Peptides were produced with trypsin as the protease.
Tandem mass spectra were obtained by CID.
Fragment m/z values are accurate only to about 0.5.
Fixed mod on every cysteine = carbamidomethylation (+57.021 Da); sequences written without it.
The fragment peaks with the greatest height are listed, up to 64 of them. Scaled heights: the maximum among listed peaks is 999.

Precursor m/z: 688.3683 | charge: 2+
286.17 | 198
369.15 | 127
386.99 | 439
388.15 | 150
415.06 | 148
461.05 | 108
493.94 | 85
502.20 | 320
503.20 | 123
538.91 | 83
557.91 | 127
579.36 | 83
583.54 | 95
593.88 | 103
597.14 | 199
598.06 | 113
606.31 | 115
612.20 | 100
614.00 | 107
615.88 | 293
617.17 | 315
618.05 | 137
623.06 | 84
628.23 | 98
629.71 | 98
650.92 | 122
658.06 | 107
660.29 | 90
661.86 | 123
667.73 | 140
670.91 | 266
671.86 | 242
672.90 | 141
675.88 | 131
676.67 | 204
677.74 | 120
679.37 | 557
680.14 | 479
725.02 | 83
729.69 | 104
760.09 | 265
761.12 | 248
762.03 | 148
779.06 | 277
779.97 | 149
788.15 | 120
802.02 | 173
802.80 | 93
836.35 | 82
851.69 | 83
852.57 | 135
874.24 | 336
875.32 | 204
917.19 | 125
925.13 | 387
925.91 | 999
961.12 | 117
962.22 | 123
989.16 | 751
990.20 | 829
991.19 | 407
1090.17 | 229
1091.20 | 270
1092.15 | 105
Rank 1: SVVTPIYNSPWL - uncertain, 50%; alternatively SVVTPLYNSPWL - uncertain, 50%
Precursor neutral mass: 1374.722 Da
Fragment matches (best match): 386.99: b4, 388.15: b4+i, 415.06: y3, 502.20: y4, 503.20: y4+i, 597.14: b6, 615.88: y5, 679.37: prec-H2O²⁺, 760.09: b7, 779.06: y6, 779.97: y6+i, 874.24: b8, 875.32: b8+i, 961.12: b9, 989.16: y8, 1090.17: y9